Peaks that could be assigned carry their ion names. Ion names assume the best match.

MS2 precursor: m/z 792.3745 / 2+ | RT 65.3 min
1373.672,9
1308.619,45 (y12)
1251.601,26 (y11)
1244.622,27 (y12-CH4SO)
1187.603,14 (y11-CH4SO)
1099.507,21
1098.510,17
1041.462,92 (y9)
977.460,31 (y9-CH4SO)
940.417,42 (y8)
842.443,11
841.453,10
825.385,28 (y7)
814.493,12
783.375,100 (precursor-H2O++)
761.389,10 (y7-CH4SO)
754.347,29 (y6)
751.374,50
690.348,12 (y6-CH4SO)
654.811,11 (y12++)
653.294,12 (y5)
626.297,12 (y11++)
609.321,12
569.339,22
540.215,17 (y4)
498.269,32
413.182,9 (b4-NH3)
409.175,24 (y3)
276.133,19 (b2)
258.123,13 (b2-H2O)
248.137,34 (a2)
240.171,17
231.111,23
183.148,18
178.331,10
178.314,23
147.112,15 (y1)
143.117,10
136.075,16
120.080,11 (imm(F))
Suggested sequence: QFGPITDATLMM(+15.99)DK (probable, 95%)
Molecular formula: C68H110N16O23S2 | Calculated monoisotopic mass: 1582.7371 Da | Error: -1.7 ppm | Cleavages seen: 10 of 13 | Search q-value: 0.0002 | Order not fixed by the main ion series: Q1-F2, P4-I5, M12-D13

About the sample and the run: The study's record names Yarrowia lipolytica and Rhodotorula toruloides. Experimental condition: strain: IFO0880; material: cells; method: label-free data-dependent acquisition, Orbitrap Fusion Lumos. Digested with trypsin. The peptide ions were fragmented by HCD.